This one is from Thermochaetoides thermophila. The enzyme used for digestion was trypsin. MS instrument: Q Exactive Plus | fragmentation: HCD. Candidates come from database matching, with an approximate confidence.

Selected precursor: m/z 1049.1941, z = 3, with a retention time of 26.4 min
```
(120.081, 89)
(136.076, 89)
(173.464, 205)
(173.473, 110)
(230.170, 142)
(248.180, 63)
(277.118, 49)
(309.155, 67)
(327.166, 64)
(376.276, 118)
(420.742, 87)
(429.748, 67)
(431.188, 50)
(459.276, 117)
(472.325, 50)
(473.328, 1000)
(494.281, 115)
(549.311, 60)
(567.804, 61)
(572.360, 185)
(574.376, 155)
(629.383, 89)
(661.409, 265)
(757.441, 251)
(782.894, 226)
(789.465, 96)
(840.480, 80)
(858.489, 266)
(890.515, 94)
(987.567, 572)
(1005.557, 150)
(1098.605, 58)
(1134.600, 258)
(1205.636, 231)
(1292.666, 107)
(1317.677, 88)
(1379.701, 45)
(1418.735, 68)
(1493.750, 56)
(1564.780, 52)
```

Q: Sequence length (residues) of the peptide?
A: 26 residues long.

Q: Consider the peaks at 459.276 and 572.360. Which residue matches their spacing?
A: The spacing comes out at 113.084. That corresponds to leucine or isoleucine (L/I), residue mass 113.084.

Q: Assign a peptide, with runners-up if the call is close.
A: [+229.1629]-GATIGQTFEASSNAYTSDQPTQSTPK[+229.1629] 0.99

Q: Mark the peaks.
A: 120.08 immonium F | 136.08 immonium Y | 230.17 tag ion | 277.12 int FE | 309.16 int QPT-H2O | 327.17 int QPT | 376.28 y(1) | 459.28 b(3) | 473.33 y(2) | 549.31 y(8)-H2O²⁺ | 572.36 b(4) | 574.38 y(3) | 629.38 b(5) | 661.41 y(4) | 757.44 b(6) | 782.89 y(12)-NH3²⁺ | 789.47 y(5) | 840.48 b(7)-H2O | 858.49 b(7) | 890.52 y(6) | 987.57 y(7) | 1005.56 b(8) | 1098.61 y(8)-NH3 | 1134.60 b(9) | 1205.64 b(10) | 1292.67 b(11) | 1317.68 y(10) | 1379.70 b(12) | 1418.74 y(11) | 1493.75 b(13) | 1564.78 b(14)

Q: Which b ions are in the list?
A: b3, b4, b5, b6, b7, b8, b9, b10, b11, b12, b13 and b14.